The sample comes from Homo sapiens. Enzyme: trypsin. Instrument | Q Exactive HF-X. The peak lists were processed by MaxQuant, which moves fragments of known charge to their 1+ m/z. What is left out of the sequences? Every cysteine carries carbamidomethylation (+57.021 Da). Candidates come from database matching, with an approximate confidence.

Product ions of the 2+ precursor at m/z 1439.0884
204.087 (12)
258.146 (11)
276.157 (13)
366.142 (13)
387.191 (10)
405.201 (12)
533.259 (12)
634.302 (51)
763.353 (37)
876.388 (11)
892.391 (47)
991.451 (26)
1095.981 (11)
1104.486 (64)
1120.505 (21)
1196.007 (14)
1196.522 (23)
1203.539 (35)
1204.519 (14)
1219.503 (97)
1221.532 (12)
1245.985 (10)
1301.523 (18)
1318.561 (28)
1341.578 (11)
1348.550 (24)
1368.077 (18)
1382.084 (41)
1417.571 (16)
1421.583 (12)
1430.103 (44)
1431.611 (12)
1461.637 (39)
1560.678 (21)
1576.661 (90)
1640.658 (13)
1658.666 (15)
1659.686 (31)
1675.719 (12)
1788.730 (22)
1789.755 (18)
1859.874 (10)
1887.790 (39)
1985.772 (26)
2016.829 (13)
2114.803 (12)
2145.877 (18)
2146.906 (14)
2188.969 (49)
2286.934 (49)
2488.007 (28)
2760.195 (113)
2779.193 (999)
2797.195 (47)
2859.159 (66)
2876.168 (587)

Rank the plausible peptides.
TATDSDERIDDEIDT[Phospho]EVEETQEEK
Confidence: 0.99

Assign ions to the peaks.
y2-H2O	258.146
y2	276.157
y3-H2O	387.191
y3	405.201
y4	533.259
y5	634.302
y6	763.353
y7	892.391
y8	991.451
b10	1104.486
y9	1120.505
y20-H3PO4(2+)	1196.007
y10-H3PO4	1203.539
b11	1219.503
y10	1301.523
y11-H3PO4	1318.561
b12	1348.550
prec-H2O(2+)	1430.103
b13	1461.637
y13-H3PO4	1560.678
b14	1576.661
y13-H2O	1640.658
y13	1658.666
b15-H3PO4	1659.686
y14-H3PO4	1675.719
b16-H3PO4	1788.730
b17-H3PO4	1887.790
b17	1985.772
b18-H3PO4	2016.829
b18	2114.803
b19-H3PO4	2145.877
y18-H3PO4	2188.969
y18	2286.934

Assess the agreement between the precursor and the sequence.
The computed m/z is 1439.0877; the error is therefore +0.5 ppm.

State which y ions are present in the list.
y2, y3, y4, y5, y6, y7, y8, y9, y10, y13 and y18.

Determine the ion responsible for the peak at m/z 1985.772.
The ion b17 accounts for m/z 1985.772: the first 17 residues (TATDSDERIDDEIDTEV), charge 1+.

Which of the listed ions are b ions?
b10, b11, b12, b13, b14, b17 and b18.